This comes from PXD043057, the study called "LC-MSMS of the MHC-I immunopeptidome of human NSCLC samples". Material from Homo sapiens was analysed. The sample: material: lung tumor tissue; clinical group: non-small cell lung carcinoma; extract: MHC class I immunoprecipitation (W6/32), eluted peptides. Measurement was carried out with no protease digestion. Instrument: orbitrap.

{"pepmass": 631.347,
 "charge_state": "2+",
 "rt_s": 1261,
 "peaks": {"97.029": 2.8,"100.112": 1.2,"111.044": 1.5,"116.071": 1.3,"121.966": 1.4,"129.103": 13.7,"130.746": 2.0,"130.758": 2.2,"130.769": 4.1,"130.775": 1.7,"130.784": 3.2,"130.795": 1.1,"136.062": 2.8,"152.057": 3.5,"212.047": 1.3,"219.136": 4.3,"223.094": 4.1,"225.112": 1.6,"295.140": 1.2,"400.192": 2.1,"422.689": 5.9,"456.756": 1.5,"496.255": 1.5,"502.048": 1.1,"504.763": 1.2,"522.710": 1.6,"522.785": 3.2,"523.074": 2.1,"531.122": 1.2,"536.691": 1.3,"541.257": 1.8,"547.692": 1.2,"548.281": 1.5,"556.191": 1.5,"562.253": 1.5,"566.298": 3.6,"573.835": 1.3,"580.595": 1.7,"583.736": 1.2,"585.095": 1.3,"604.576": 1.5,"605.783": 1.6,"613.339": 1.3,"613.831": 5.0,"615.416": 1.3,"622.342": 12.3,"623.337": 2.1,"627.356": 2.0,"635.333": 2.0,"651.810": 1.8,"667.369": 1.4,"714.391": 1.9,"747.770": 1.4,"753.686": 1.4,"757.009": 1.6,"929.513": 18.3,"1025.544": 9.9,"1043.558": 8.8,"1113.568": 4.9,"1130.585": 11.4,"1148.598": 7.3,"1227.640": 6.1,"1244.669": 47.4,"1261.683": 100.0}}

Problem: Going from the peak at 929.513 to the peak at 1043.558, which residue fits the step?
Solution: The gap equals 114.045 and corresponds to asparagine (N), which has a residue mass of 114.043.

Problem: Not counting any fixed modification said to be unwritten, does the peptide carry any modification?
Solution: No reportable modification.

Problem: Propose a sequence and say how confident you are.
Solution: QRDKVSSKNSL
ID confidence: 0.99

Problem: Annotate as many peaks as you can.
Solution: 219.136 = y2, 400.192 = b3, 622.342 = precursor-H2O++, 627.356 = b5, 635.333 = y6, 714.391 = b6, 929.513 = b8, 1025.544 = b9-H2O, 1043.558 = b9, 1113.568 = b10-NH3, 1130.585 = b10, 1261.683 = precursor

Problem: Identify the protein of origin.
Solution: Heat shock cognate 71 kDa protein (HSPA8, P11142), residues 532 to 542.

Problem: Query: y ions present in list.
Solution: y2 and y6.

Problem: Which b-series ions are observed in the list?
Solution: b3, b5, b6, b8, b9 and b10.

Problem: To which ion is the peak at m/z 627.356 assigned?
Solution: The signal at m/z 627.356 is annotated b5: the first 5 residues (QRDKV), charge 1+.